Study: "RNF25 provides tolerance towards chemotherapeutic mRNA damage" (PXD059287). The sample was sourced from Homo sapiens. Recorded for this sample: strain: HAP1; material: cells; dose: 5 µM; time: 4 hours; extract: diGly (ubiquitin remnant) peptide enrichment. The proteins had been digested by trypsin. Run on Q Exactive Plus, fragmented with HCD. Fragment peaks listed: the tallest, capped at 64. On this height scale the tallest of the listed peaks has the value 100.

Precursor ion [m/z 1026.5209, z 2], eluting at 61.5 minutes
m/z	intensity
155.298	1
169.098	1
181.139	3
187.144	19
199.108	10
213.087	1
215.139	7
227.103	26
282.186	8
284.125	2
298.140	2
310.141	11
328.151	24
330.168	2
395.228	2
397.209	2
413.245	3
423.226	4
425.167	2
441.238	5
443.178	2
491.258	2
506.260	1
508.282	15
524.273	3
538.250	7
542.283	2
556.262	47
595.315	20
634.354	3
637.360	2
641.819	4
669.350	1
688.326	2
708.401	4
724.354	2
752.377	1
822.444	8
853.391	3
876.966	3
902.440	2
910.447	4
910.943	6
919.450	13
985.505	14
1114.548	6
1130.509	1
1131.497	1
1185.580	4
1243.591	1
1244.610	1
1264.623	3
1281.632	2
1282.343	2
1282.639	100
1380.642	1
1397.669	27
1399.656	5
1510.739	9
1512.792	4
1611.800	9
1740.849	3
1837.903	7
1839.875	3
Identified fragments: 181.139 y(1) +R[Label:13C(6)]; 282.186 y(2) +T; 508.282 y(4) +PE; 595.315 y(5) +S; 708.401 y(6) +I; 822.444 y(7) +N; 985.505 y(8) +Y; 1114.548 y(9) +E; 1185.580 y(10) +A; 1282.639 y(11) +P; 641.819 y(11)++; 1397.669 y(12) +D; 1510.739 y(13) +L; 1611.800 y(14) +T; 1740.849 y(15) +E; 1837.903 y(16) +P; 919.450 y(16)++; 215.139 b(2) +TL; 441.238 b(4) +PE; 542.283 b(5) +T; 491.258 y(4)-NH3; 1264.623 y(11)-H2O; 1380.642 y(12)-NH3; 910.447 y(16)-H2O++; 910.943 y(16)-NH3++; 423.226 b(4)-H2O; 524.273 b(5)-H2O; 637.360 b(6)-H2O; 752.377 b(7)-H2O; 187.144 a(2); 169.098 int PA; 199.108 int PE-CO; 213.087 int DP; 227.103 int PE; 284.125 int DPA; 298.140 int PAE; 310.141 int PET-H2O; 328.151 int PET; 330.168 int TLD; 397.209 int LDPA; 556.262 int PETLD; 688.326 int PAEYNI
What it could be:
  TLPETLDPAEYNISPETR[Label:13C(6)] (99%)
Chemical formula: C83[13C]6H140N22O33
Monoisotopic mass: 2051.0154 Da
Precursor mass error: +5.7 ppm
Bonds covered: 15 of 17
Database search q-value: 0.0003
Protein match: NADH dehydrogenase [ubiquinone] 1 beta subcomplex subunit 4 (NDUFB4, O95168)
Position in protein: 13-30
Protein's organism: Homo sapiens
Measured neutral mass: 2051.027 Da